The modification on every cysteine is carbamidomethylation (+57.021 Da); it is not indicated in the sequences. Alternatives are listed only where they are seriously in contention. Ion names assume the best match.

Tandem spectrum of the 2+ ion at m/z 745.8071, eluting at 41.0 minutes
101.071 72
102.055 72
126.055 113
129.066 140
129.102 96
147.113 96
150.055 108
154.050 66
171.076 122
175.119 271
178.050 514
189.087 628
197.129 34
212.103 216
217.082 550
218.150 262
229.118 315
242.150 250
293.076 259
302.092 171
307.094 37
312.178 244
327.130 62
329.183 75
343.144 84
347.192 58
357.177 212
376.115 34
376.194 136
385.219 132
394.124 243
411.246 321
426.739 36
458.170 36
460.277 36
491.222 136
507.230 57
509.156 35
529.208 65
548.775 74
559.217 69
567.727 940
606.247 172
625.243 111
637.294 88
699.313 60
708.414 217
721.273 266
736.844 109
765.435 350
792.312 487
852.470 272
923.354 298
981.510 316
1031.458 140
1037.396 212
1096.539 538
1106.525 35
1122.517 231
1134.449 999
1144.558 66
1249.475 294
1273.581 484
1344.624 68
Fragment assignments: 101.071 = a2, 129.066 = b2, 175.119 = y1, 242.150 = b3, 327.130 = int. DPN, 329.183 = a4, 343.144 = int. PNM, 357.177 = b4, 376.194 = y3, 458.170 = int. DPNM, 491.222 = y4, 529.208 = int. PNMAD, 559.217 = y10-NH3^2, 567.727 = y10^2, 606.247 = y5, 625.243 = y11^2, 699.313 = b7, 721.273 = y6, 792.312 = y7, 923.354 = y8, 1037.396 = y9, 1134.449 = y10, 1249.475 = y11
ID: GAIDPNMADDDNSR
Confidence: 90%
PTMs: none
Formula: C57H91N19O26S
Calculated monoisotopic mass: 1489.6103 Da
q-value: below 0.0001
Measured neutral mass: 1489.600 Da
Order not fixed by the main ion series: G1-A2, N12-S13
Apparently also in the isolation window: RLDTGEETELEAK/2 at m/z 745.87, with 147.113 = y1, 218.150 = y2, 347.192 = y3, 385.219 = b3, 460.277 = y4, 1031.458 = b9, 1106.525 = y10, 1344.624 = b12

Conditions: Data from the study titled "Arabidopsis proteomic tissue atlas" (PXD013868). The sample was prepared from Arabidopsis thaliana. Sample conditions: strain: Columbia-0; genotype: wild type. Peptides were produced with trypsin as the protease. The spectra come from Q Exactive HF, and fragmentation was by HCD.